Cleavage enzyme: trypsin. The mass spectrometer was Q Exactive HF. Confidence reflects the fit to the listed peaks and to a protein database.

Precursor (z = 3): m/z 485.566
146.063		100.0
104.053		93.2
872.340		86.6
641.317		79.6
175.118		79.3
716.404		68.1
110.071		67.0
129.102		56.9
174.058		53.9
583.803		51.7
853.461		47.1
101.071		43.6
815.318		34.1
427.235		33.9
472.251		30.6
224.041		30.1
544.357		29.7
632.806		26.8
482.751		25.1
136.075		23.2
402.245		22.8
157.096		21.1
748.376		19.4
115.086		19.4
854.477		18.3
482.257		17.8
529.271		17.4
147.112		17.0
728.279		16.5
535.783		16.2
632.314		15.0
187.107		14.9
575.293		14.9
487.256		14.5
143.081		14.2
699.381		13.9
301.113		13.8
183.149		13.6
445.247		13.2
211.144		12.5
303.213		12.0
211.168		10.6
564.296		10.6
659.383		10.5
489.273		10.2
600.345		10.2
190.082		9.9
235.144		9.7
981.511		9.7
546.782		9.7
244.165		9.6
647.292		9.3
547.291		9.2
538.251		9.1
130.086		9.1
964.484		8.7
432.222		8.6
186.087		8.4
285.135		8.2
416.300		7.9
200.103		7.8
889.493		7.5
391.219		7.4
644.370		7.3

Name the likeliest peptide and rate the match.
(+42.01)-MDGQQHGDQLKR, probability 99%

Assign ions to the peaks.
mz,ion
101.071,imm Q
104.053,imm M
110.071,imm H
146.063,a(1)
174.058,b(1)
175.118,y(1)
186.087,int GQ
301.113,int DGQ
303.213,y(2)
416.300,y(3)
427.235,y(7)^2+
482.257,y(8)-18^2+
482.751,y(8)-17^2+
544.357,y(4)
546.782,y(9)-17^2+
575.293,y(10)-17^2+
583.803,y(10)^2+
632.314,y(11)-18^2+
632.806,y(11)-17^2+
641.317,y(11)^2+
659.383,y(5)
699.381,y(6)-17
716.404,y(6)
853.461,y(7)
981.511,y(8)